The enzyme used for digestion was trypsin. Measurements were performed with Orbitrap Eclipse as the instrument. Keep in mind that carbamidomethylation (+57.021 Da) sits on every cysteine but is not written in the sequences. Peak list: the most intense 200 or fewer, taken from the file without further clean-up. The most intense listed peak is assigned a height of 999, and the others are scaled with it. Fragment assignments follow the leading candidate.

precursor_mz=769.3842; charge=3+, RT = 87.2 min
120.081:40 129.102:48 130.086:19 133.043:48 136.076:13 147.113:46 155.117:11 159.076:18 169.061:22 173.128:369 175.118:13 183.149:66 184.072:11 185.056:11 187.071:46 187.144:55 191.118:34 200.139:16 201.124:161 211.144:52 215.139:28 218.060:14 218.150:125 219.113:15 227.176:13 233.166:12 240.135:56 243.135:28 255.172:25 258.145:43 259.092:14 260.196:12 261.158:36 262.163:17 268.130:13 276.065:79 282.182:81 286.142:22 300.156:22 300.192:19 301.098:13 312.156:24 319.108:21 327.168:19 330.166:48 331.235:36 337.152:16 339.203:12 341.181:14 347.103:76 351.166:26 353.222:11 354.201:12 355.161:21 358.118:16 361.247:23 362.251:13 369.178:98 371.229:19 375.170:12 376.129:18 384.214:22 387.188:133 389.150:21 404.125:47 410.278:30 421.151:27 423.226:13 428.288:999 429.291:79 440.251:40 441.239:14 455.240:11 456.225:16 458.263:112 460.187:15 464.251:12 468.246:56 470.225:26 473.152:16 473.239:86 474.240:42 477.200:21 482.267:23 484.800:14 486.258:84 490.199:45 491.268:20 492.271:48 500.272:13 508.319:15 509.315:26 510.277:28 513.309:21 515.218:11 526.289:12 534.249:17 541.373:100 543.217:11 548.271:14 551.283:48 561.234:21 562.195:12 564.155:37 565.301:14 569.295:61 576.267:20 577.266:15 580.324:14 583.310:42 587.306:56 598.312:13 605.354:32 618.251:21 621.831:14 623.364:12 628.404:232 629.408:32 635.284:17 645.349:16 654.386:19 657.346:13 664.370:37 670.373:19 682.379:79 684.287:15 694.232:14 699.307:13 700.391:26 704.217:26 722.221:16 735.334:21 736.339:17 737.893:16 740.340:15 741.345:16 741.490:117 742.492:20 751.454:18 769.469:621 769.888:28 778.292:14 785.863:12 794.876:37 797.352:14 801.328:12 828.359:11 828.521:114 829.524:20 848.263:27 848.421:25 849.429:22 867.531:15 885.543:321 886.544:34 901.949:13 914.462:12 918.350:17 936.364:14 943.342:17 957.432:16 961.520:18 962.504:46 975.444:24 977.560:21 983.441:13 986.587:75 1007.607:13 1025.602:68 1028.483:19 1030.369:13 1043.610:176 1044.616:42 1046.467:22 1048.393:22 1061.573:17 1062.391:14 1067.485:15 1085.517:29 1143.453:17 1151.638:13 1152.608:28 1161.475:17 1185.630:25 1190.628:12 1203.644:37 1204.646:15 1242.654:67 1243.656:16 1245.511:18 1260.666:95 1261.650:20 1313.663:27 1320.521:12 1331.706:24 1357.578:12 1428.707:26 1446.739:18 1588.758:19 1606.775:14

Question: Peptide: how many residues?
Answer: 23 residues long.

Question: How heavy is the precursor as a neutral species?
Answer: Evaluating 3 × (m/z − 1.00728) gives 2305.131 Da.

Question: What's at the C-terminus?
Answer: Lysine [K].

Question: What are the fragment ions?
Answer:
y1 147.113
y2 218.150
y3 331.235
y4 428.288
y5 541.373
y6 628.404
y7 741.490
y8 828.521
y9 885.543
y10 986.587
y11 1043.610
y12 1203.644
y13 1260.666
y14 1331.706
y15 1446.739
y16 1606.775
b2 201.124
b3 330.166
b4 387.188
b5 486.258
b6 587.306
b7 700.391
b9 975.444
y1-H2O 129.102
y1-NH3 130.086
y2-H2O 200.139
y4-H2O 410.278
y9-H2O 867.531
y10-H2O++ 484.800
y11-H2O 1025.602
y11-H2O++ 513.309
y12-H2O 1185.630
y13-H2O 1242.654
y13-H2O++ 621.831
y14-H2O++ 657.346
y15-H2O 1428.707
y16-H2O 1588.758
y16-H2O++ 794.876
y18-H2O++ 901.949
b3-H2O 312.156
b4-H2O 369.178
b5-H2O 468.246
b6-H2O 569.295
b7-H2O 682.379
b9-H2O 957.432
b10-H2O 1028.483
a2 173.128
a5 458.263
int(GT) 159.076
int(EG-H2O) 169.061
int(IP-CO) 183.149
int(EG) 187.071
int(TI-CO) 187.144
int(IP) 211.144
int(TI) 215.139
int(GC) 218.060
int(GVT-H2O) 240.135
int(LE) 243.135
int(GVT) 258.145
int(EGV-H2O) 268.130
int(CD) 276.065
int(PLA) 282.182
int(EGV) 286.142
int(LEG) 300.156
int(CGT-H2O) 301.098
int(CGT) 319.108
int(CDA) 347.103
int(GVTI) 371.229
int(TIC) 375.170
int(GCGT) 376.129
int(ICD) 389.150
int(CDAG) 404.125
int(ICDA) 460.187
int(VTIC) 474.240
int(TICD) 490.199
Imm-C(cam) 133.043
y4 iso1 429.291
y6 iso1 629.408
y7 iso1 742.492
y8 iso1 829.524
y9 iso1 886.544
y11 iso1 1044.616
y12 iso1 1204.646
y13-H2O iso1 1243.656

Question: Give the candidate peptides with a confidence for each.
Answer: {"SLEGVTICDAGCGTGSLSIPLAK": "99%"}

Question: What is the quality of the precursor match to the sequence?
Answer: Calculated m/z 769.3837 implies an error of +0.6 ppm.

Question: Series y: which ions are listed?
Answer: y1, y2, y3, y4, y5, y6, y7, y8, y9, y10, y11, y12, y13, y14, y15 and y16.